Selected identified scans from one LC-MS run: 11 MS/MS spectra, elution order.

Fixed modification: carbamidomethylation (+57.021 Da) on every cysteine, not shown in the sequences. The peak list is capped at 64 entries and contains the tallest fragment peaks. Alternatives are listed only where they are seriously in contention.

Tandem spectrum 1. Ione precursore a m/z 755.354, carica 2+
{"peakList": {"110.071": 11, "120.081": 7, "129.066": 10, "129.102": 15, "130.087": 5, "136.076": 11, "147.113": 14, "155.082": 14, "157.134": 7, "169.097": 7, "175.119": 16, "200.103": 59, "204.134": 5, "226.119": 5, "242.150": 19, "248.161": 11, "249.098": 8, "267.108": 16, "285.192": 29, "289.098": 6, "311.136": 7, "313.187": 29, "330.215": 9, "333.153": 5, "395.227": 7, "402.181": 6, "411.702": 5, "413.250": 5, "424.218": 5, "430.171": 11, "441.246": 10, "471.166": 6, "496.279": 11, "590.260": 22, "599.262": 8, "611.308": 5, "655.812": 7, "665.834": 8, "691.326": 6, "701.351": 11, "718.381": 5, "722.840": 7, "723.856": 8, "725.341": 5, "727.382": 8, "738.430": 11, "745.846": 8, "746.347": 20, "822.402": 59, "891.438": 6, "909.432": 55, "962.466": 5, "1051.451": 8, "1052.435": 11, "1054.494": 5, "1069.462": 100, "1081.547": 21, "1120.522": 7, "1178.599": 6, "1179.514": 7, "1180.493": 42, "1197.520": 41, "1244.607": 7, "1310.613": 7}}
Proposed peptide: AGALQCSPNDTFTK
Match confidence: confident
Calculated monoisotopic mass: 1508.6929 Da
Interpreted peaks:
- 147.113: y1 +K
- 248.161: y2 +T
- 395.227: y3 +F
- 496.279: y4 +T
- 611.308: y5 +D
- 725.341: y6 +N
- 822.402: y7 +P
- 411.702: y7++
- 909.432: y8 +S
- 1069.462: y9 +C
- 1197.520: y10 +Q
- 599.262: y10++
- 1310.613: y11 +L
- 655.812: y11++
- 691.326: y12++ +A
- 129.066: b2 +AG
- 200.103: b3 +A
- 313.187: b4 +L
- 441.246: b5 +Q
- 129.102: y1-H2O
- 130.087: y1-NH3
- 1051.451: y9-H2O
- 1052.435: y9-NH3
- 1179.514: y10-H2O
- 1180.493: y10-NH3
- 590.260: y10-H2O++
- 424.218: b5-NH3
- 285.192: a4
- 413.250: a5
- 746.347: prec-H2O++
- 242.150: int LQ
- 289.098: int QC
- 402.181: int LQC
- 120.081: immonium F

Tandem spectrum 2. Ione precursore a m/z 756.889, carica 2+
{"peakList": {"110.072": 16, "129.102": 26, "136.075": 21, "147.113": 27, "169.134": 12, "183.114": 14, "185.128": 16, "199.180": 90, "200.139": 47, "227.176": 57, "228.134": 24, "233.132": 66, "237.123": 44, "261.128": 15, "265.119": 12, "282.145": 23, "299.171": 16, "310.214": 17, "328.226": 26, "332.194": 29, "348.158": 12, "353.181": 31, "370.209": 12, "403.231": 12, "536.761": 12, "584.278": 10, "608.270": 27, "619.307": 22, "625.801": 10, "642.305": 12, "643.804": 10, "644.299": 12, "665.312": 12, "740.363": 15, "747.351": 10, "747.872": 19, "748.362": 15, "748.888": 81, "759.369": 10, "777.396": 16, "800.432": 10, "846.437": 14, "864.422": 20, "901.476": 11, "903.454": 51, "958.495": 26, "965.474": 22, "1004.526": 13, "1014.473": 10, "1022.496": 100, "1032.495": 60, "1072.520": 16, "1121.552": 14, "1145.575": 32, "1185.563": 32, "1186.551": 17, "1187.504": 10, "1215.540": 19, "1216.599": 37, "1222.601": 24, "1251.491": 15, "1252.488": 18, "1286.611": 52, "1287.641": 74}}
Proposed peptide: LITYGTSNM(ox)LAGQK
Match confidence: confident
Calculated monoisotopic mass: 1511.7654 Da
Interpreted peaks:
- 147.113: y1 +K
- 332.194: y3 +GQ
- 403.231: y4 +A
- 777.396: y7 +NM(ox)L
- 864.422: y8 +S
- 965.474: y9 +T
- 1022.496: y10 +G
- 1185.563: y11 +Y
- 1286.611: y12 +T
- 643.804: y12++
- 227.176: b2 +LI
- 328.226: b3 +T
- 129.102: y1-H2O
- 800.432: y8-CH4SO
- 901.476: y9-CH4SO
- 958.495: y10-CH4SO
- 584.278: y11-H2O++
- 310.214: b3-H2O
- 199.180: a2
- 370.209: int LAGQ
- 136.075: immonium Y
- 644.299: y12++ 13C

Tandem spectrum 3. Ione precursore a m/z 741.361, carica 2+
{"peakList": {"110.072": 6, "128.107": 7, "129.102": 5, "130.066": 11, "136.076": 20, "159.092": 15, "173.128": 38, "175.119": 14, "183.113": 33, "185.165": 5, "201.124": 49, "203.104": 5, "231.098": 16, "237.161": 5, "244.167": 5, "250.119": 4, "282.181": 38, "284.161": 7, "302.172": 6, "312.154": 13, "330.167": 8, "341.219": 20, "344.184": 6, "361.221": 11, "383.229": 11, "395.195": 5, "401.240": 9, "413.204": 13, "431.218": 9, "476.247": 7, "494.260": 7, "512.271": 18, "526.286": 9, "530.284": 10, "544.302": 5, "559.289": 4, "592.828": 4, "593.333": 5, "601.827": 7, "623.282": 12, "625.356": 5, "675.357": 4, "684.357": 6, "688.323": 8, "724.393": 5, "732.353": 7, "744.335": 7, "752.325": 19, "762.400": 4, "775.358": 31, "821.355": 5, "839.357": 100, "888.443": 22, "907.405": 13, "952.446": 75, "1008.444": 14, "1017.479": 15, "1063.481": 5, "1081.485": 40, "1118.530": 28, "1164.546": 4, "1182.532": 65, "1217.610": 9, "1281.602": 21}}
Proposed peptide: VTVTEISEM(ox)DSVR
Match confidence: confident
Calculated monoisotopic mass: 1480.7079 Da
Interpreted peaks:
- 175.119: y1 +R
- 361.221: y3 +SV
- 476.247: y4 +D
- 623.282: y5 +M(ox)
- 752.325: y6 +E
- 839.357: y7 +S
- 952.446: y8 +I
- 1081.485: y9 +E
- 1182.532: y10 +T
- 1281.602: y11 +V
- 201.124: b2 +VT
- 401.240: b4 +VT
- 530.284: b5 +E
- 688.323: y6-CH4SO
- 775.358: y7-CH4SO
- 888.443: y8-CH4SO
- 1063.481: y9-H2O
- 1118.530: y10-CH4SO
- 1217.610: y11-CH4SO
- 183.113: b2-H2O
- 282.181: b3-H2O
- 383.229: b4-H2O
- 512.271: b5-H2O
- 625.356: b6-H2O
- 173.128: a2
- 732.353: prec-H2O++
- 203.104: int TE-CO
- 231.098: int TE
- 284.161: int TVT-H2O
- 302.172: int TVT
- 312.154: int VTE-H2O
- 330.167: int VTE
- 344.184: int TEI

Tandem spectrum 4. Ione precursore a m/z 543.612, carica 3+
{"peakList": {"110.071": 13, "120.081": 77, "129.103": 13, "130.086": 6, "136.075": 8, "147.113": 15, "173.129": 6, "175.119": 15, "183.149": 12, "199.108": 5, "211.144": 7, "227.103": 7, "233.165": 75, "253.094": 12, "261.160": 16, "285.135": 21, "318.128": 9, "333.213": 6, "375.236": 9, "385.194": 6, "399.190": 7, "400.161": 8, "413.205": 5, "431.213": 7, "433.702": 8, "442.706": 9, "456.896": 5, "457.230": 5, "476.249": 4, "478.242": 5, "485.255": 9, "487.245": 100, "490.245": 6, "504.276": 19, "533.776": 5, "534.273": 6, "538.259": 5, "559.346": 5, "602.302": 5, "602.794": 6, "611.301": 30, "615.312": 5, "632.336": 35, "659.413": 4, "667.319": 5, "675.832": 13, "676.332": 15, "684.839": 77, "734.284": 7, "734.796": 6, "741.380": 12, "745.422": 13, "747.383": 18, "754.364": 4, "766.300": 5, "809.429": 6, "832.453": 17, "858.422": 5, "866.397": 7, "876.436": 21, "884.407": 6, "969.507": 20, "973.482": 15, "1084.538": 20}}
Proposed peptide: FIFHDHSLQETVR
Match confidence: confident
Calculated monoisotopic mass: 1627.8107 Da
Interpreted peaks:
- 175.119: y1 +R
- 375.236: y3 +TV
- 504.276: y4 +E
- 632.336: y5 +Q
- 745.422: y6 +L
- 832.453: y7 +S
- 969.507: y8 +H
- 485.255: y8++
- 1084.538: y9 +D
- 611.301: y10++ +H
- 684.839: y11++ +F
- 456.896: y11+++
- 741.380: y12++ +I
- 261.160: b2 +FI
- 399.190: b6++
- 884.407: b7 +S
- 442.706: b7++
- 487.245: y4-NH3
- 615.312: y5-NH3
- 476.249: y8-H2O++
- 602.302: y10-H2O++
- 602.794: y10-NH3++
- 675.832: y11-H2O++
- 676.332: y11-NH3++
- 866.397: b7-H2O
- 433.702: b7-H2O++
- 490.245: b8-H2O++
- 233.165: a2
- 253.094: int HD
- 285.135: int FH
- 400.161: int FHD
- 110.071: immonium H
- 120.081: immonium F
- 457.230: y11+++ 13C
Probably mixed in: LPEGLEDVSK (2+, m/z 543.79): y1 147.113, b2 211.144, y3 333.213, b7 754.364, y8 876.436, y9 973.482

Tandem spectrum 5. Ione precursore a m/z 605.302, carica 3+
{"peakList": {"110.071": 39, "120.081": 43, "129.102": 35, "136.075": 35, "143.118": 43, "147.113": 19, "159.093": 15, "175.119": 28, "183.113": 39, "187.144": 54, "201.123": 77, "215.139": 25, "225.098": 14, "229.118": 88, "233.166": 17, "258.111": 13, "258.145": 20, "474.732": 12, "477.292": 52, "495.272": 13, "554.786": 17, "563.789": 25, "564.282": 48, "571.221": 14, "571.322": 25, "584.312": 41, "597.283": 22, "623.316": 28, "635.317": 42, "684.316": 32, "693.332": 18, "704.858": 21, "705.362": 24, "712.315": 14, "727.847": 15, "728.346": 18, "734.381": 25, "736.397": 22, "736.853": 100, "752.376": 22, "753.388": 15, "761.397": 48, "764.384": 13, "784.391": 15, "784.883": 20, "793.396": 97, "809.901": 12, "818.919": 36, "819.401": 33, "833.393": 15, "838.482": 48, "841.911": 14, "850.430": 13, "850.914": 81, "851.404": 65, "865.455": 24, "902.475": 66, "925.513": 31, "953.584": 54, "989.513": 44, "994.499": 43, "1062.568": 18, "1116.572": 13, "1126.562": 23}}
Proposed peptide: LDLSCVHSPAVAELM(ox)R
Match confidence: confident
Calculated monoisotopic mass: 1812.8862 Da
Interpreted peaks:
- 175.119: y1 +R
- 564.282: y4 +ELM(ox)
- 635.317: y5 +A
- 734.381: y6 +V
- 902.475: y8 +PA
- 989.513: y9 +S
- 1126.562: y10 +H
- 563.789: y10++
- 693.332: y12++ +CV
- 736.853: y13++ +S
- 793.396: y14++ +L
- 850.914: y15++ +D
- 229.118: b2 +LD
- 571.322: y5-CH4SO
- 838.482: y8-CH4SO
- 925.513: y9-CH4SO
- 1062.568: y10-CH4SO
- 554.786: y10-H2O++
- 704.858: y13-CH4SO++
- 727.847: y13-H2O++
- 728.346: y13-NH3++
- 761.397: y14-CH4SO++
- 784.391: y14-H2O++
- 784.883: y14-NH3++
- 841.911: y15-H2O++
- 201.123: a2
- 225.098: int HS
- 110.071: immonium H
- 705.362: y13-CH4SO++ 13C

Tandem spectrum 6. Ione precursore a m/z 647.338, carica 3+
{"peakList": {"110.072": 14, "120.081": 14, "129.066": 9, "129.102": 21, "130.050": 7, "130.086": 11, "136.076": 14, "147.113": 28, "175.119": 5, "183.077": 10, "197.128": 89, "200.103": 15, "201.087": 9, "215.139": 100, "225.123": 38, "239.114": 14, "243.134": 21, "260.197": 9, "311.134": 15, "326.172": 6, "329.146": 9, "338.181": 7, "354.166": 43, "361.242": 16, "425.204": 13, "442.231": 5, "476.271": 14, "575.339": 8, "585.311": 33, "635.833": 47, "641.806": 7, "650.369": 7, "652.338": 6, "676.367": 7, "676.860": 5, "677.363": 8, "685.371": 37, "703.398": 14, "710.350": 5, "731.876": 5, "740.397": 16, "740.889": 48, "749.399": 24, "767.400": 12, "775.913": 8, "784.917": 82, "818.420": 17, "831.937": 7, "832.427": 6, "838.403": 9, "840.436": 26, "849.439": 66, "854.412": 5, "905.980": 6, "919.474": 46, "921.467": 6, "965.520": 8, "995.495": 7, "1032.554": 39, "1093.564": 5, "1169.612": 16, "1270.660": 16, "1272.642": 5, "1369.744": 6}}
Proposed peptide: ELEAQVTHLTDQVDTLK
Match confidence: confident
Calculated monoisotopic mass: 1938.9898 Da
Interpreted peaks:
- 147.113: y1 +K
- 260.197: y2 +L
- 361.242: y3 +T
- 476.271: y4 +D
- 575.339: y5 +V
- 703.398: y6 +Q
- 818.420: y7 +D
- 919.474: y8 +T
- 1032.554: y9 +L
- 1169.612: y10 +H
- 585.311: y10++
- 1270.660: y11 +T
- 635.833: y11++
- 1369.744: y12 +V
- 685.371: y12++
- 749.399: y13++ +Q
- 784.917: y14++ +A
- 849.439: y15++ +E
- 905.980: y16++ +L
- 243.134: b2 +EL
- 129.102: y1-H2O
- 130.086: y1-NH3
- 676.367: y12-H2O++
- 676.860: y12-NH3++
- 740.397: y13-H2O++
- 740.889: y13-NH3++
- 775.913: y14-H2O++
- 840.436: y15-H2O++
- 225.123: b2-H2O
- 354.166: b3-H2O
- 425.204: b4-H2O
- 215.139: a2
- 183.077: int EA-H2O
- 200.103: int AQ
- 201.087: int EA
- 239.114: int TH
- 311.134: int EAQ-H2O
- 329.146: int EAQ
- 338.181: int VTH
- 442.231: int LEAQ
- 110.072: immonium H
- 677.363: y12-NH3++ 13C

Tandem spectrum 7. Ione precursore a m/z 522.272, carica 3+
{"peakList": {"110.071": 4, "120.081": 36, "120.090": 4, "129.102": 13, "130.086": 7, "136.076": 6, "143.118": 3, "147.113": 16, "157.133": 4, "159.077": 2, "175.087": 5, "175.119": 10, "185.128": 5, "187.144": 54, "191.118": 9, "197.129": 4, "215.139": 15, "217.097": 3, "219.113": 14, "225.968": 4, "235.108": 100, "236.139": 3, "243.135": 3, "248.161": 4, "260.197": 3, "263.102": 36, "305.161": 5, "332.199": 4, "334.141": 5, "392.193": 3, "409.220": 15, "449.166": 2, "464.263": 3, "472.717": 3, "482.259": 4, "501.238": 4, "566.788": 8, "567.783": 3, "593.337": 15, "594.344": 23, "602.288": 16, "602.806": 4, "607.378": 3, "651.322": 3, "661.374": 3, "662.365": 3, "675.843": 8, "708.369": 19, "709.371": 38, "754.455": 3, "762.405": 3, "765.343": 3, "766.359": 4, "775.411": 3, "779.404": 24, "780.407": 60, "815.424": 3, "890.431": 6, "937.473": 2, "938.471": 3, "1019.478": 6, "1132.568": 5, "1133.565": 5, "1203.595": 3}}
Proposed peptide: TLFALEDGHVSFTK
Match confidence: confident
Calculated monoisotopic mass: 1563.7933 Da
Interpreted peaks:
- 147.113: y1 +K
- 248.161: y2 +T
- 482.259: y4 +SF
- 775.411: y7 +GHV
- 890.431: y8 +D
- 1019.478: y9 +E
- 1132.568: y10 +L
- 566.788: y10++
- 1203.595: y11 +A
- 675.843: y12++ +F
- 215.139: b2 +TL
- 129.102: y1-H2O
- 130.086: y1-NH3
- 501.238: y9-H2O++
- 197.129: b2-H2O
- 187.144: a2
- 332.199: int LFA
- 110.071: immonium H
- 120.081: immonium F
- 1133.565: y10 13C
Probably mixed in: DFADAISFR (2+, m/z 521.25): y1 175.119, b2 263.102, b3 334.141, y3 409.220, b4 449.166, y5 593.337, y6 708.369, y7 779.404

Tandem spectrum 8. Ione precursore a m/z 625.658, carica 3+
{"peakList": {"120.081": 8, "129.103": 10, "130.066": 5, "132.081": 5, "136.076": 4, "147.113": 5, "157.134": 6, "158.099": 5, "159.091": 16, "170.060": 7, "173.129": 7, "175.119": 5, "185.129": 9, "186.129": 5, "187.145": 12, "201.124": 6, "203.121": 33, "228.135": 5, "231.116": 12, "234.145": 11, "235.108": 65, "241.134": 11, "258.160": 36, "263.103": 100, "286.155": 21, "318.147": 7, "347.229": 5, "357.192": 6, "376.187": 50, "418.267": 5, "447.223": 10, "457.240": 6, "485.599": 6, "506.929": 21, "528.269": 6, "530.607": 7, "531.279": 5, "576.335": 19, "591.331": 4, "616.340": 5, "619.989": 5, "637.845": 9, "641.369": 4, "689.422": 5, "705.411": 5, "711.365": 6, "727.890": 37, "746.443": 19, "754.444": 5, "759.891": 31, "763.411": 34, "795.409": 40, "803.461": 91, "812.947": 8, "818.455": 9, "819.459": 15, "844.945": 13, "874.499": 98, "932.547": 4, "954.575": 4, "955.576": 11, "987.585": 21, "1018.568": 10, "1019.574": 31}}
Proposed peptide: WVAPM(ox)TEELFNLRPR
Match confidence: probable
Calculated monoisotopic mass: 1873.9509 Da
Interpreted peaks:
- 175.119: y1 +R
- 637.845: y10++
- 711.365: y11++ +M(ox)
- 759.891: y12++ +P
- 506.929: y12+++
- 795.409: y13++ +A
- 530.607: y13+++
- 844.945: y14++ +V
- 286.155: b2 +WV
- 357.192: b3 +A
- 727.890: y12-CH4SO++
- 763.411: y13-CH4SO++
- 812.947: y14-CH4SO++
- 258.160: a2
- 120.081: immonium F
- 159.091: immonium W
Probably mixed in: DFLAGGISAAISK (2+, m/z 625.34): y1 147.113, y2 234.145, b2 263.103, y3 347.229, b3 376.187, y4 418.267, b4 447.223, y6 576.335, y7 689.422, y8 746.443, y9 803.461, y10 874.499, y11 987.585

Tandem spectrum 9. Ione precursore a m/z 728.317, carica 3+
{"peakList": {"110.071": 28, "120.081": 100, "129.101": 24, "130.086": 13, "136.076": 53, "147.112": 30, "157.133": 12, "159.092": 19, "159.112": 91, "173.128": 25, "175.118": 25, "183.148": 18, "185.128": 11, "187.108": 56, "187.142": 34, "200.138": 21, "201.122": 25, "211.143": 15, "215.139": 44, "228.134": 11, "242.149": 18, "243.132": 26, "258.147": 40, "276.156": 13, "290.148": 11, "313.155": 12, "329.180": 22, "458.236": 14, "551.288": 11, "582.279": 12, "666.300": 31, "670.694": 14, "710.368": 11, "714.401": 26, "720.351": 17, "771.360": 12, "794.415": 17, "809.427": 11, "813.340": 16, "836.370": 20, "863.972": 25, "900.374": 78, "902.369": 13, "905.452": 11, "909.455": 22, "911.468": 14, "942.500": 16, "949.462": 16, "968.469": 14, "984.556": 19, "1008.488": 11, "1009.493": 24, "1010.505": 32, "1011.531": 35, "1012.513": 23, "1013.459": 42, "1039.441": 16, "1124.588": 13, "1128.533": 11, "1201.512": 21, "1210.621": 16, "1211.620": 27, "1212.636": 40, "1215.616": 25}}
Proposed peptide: SVAAFFDEDGMLSM(ox)DQFEK
Match confidence: confident
Calculated monoisotopic mass: 2181.9235 Da
Interpreted peaks:
- 147.112: y1 +K
- 276.156: y2 +E
- 551.288: y4 +QF
- 666.300: y5 +D
- 813.340: y6 +M(ox)
- 900.374: y7 +S
- 1013.459: y8 +L
- 1201.512: y10 +GM
- 187.108: b2 +SV
- 258.147: b3 +A
- 329.180: b4 +A
- 1039.441: b10
- 129.101: y1-H2O
- 130.086: y1-NH3
- 949.462: y8-CH4SO
- 458.236: b5-H2O
- 159.112: a2
- 242.149: int VAA
- 290.148: int AAF
- 120.081: immonium F

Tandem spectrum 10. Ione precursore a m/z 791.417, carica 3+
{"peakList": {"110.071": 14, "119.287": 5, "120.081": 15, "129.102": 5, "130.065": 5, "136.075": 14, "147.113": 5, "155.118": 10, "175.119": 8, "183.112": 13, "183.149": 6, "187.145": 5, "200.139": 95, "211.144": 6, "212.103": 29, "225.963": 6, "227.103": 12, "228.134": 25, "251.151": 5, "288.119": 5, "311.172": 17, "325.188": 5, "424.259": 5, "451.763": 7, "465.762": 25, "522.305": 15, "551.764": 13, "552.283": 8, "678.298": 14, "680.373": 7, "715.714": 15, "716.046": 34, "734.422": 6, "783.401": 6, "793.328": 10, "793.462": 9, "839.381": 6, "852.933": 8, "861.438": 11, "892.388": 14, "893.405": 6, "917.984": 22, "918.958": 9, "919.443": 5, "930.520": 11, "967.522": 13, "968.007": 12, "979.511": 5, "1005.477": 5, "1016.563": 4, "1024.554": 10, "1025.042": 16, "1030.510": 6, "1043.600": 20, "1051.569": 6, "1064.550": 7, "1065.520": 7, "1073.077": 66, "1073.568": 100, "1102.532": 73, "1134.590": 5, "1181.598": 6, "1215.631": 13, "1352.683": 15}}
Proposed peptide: NLPNVLQQIHLPIVDQNTCR
Match confidence: probable
Calculated monoisotopic mass: 2371.2430 Da
Interpreted peaks:
- 175.119: y1 +R
- 678.298: y5
- 793.328: y6 +D
- 892.388: y7 +V
- 1005.477: y8 +I
- 1102.532: y9 +P
- 551.764: y9++
- 1215.631: y10 +L
- 1352.683: y11 +H
- 861.438: y14++ +QQI
- 917.984: y15++ +L
- 967.522: y16++ +V
- 1024.554: y17++ +N
- 1073.077: y18++ +P
- 715.714: y18+++
- 228.134: b2 +NL
- 325.188: b3 +P
- 852.933: y14-NH3++
- 1064.550: y18-NH3++
- 200.139: a2
- 183.149: int LP-CO
- 211.144: int LP
- 212.103: int PN
- 251.151: int IH
- 311.172: int PNV
- 424.259: int LPNV
- 680.373: int PNVLQQ
- 110.071: immonium H
- 716.046: y18+++ 13C

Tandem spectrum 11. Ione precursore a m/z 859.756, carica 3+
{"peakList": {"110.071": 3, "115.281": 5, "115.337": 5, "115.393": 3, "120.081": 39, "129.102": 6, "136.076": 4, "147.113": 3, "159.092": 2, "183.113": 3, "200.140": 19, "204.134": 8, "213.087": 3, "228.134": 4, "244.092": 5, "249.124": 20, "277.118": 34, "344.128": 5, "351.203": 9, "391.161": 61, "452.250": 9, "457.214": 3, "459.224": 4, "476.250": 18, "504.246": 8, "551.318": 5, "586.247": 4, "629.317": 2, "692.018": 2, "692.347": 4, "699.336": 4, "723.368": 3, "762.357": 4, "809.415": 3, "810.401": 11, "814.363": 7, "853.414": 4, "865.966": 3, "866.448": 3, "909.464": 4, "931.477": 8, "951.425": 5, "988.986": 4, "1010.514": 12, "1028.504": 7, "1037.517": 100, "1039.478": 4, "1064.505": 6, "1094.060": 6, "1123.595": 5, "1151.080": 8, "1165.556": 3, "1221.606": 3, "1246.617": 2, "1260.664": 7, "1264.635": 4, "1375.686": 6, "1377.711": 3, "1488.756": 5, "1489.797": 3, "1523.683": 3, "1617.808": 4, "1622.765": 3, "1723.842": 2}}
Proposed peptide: FENIPDMLELDHLTVSGDVTFGK
Match confidence: confident
Calculated monoisotopic mass: 2576.2469 Da
Interpreted peaks:
- 147.113: y1 +K
- 204.134: y2 +G
- 351.203: y3 +F
- 452.250: y4 +T
- 551.318: y5 +V
- 723.368: y7 +GD
- 810.401: y8 +S
- 909.464: y9 +V
- 1010.514: y10 +T
- 1123.595: y11 +L
- 1260.664: y12 +H
- 1375.686: y13 +D
- 1488.756: y14 +L
- 1617.808: y15 +E
- 809.415: y15++
- 931.477: y17++ +ML
- 988.986: y18++ +D
- 1037.517: y19++ +P
- 1094.060: y20++ +I
- 1151.080: y21++ +N
- 277.118: b2 +FE
- 391.161: b3 +N
- 504.246: b4 +I
- 129.102: y1-H2O
- 1028.504: y19-H2O++
- 249.124: a2
- 476.250: a4
- 200.140: int NI-CO
- 213.087: int PD
- 228.134: int NI
- 244.092: int EN
- 344.128: int PDM
- 457.214: int IPDM
- 699.336: int PDMLEL
- 110.071: immonium H
- 120.081: immonium F

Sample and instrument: Organism of origin: Scophthalmus maximus. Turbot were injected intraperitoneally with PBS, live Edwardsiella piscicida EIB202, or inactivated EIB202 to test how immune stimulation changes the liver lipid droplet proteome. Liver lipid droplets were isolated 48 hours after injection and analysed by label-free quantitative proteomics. Experimental condition: material: liver lipid droplets; time: 48 hours post-injection; treatment: PBS injection (control). Digested with trypsin. Which instrument and fragmentation? Q Exactive HF and HCD.